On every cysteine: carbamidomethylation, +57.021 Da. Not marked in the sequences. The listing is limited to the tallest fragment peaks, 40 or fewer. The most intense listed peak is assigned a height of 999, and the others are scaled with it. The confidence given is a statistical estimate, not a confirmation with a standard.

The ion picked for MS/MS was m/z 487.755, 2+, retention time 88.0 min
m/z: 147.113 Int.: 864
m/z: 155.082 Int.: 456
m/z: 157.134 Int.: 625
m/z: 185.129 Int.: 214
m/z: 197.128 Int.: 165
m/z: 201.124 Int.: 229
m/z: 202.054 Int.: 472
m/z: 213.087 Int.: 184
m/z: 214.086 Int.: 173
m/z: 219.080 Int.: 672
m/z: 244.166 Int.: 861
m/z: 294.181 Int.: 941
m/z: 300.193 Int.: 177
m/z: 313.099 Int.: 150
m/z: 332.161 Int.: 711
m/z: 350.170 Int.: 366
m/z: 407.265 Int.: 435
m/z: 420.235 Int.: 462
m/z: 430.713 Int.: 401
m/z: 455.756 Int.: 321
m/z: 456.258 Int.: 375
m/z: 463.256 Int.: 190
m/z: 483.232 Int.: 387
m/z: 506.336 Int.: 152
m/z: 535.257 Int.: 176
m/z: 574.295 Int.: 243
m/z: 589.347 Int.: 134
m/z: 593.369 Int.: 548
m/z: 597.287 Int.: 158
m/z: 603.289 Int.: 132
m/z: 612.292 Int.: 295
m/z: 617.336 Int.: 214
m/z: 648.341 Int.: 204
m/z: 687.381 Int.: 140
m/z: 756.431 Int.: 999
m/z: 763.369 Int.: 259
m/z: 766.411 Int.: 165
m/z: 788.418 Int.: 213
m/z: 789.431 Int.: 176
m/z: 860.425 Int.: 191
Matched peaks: y1 at 147.113 | y2 at 294.181 | y3 at 407.265 | y4 at 506.336 | y5 at 593.369 | y6 at 756.431 | b2 at 219.080 | b2-64 at 155.082 | precursor-64^2 at 455.756 | internal-SVL at 300.193 | internal-YSV-18 at 332.161 | internal-YSV at 350.170 | internal-YSVL at 463.256
Sequences that fit:
1. AM[+15.9949]YSVLFK (0.99)
Elemental formula: C46H71N9O12S; Intensity explained: 48%; Backbone bonds with an ion: 6 of 7; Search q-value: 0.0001

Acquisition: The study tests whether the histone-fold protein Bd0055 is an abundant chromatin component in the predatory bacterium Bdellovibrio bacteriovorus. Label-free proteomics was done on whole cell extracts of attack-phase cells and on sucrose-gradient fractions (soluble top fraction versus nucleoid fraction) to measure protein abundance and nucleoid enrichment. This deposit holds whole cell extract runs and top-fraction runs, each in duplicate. Sample conditions: organism: Bdellovibrio bacteriovorus; material: cells; extract: whole cell extract; method: Q Exactive, HCD, 120 min gradient. Proteins were proteolysed with trypsin. For these spectra the fragmentation method was HCD.